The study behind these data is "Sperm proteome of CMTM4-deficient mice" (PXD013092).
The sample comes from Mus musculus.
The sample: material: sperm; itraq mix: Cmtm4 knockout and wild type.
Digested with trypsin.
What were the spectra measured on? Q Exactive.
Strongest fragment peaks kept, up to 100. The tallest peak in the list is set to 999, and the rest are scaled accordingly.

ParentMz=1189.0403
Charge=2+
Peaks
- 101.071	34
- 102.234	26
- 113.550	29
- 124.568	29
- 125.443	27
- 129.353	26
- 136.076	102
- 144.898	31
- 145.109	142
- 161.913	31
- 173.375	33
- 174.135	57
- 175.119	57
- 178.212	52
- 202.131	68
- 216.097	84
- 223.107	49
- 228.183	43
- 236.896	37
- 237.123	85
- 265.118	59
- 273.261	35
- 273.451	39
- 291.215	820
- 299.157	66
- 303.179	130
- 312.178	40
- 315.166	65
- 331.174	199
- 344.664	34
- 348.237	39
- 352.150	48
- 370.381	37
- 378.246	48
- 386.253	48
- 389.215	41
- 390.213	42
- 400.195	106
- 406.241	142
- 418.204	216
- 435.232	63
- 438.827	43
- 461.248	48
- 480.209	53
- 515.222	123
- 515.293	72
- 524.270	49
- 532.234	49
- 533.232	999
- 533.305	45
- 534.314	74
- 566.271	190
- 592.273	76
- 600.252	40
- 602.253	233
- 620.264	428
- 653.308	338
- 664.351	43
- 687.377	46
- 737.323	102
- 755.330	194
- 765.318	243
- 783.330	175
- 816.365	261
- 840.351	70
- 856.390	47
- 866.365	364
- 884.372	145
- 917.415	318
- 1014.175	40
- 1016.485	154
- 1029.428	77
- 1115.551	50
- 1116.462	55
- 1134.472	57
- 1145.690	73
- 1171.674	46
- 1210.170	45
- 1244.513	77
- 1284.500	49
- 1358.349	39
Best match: (+144.10)-GESDSYTYSQVVTYSC(+57.02)DK(+144.10)
Chance of being right: 99%
Competing matches: none
Modified residues: an iTRAQ 4-plex tag on the N-terminus, carbamidomethylation on C16 and an iTRAQ 4-plex tag on K18
Share of listed intensity explained: 78%
Organism: Mus musculus
Stretches of unproven order: Y8-S9
Peak labels: 291.22 = y1, 406.24 = y2, 566.27 = y3, 653.31 = y4, 816.37 = y5, 917.42 = y6, 1016.49 = y7, 1115.55 = y8, 202.13 = b1, 331.17 = b2, 418.20 = b3, 533.23 = b4, 620.26 = b5, 783.33 = b6, 884.37 = b7, 1134.47 = b9, 389.22 = y2-NH3, 400.20 = b3-H2O, 515.22 = b4-H2O, 602.25 = b5-H2O, 765.32 = b6-H2O, 866.37 = b7-H2O, 1029.43 = b8-H2O, 1116.46 = b9-H2O, 1244.51 = b10-H2O, 174.14 = a1, 303.18 = a2, 390.21 = a3, 592.27 = a5, 755.33 = a6, 216.10 = int SQ, 237.12 = int YT-CO, 265.12 = int YT, 315.17 = int SQV, 352.15 = int SYT, 480.21 = int TYSQ, 101.07 = imm(Q), 136.08 = imm(Y), 145.11 = intact tag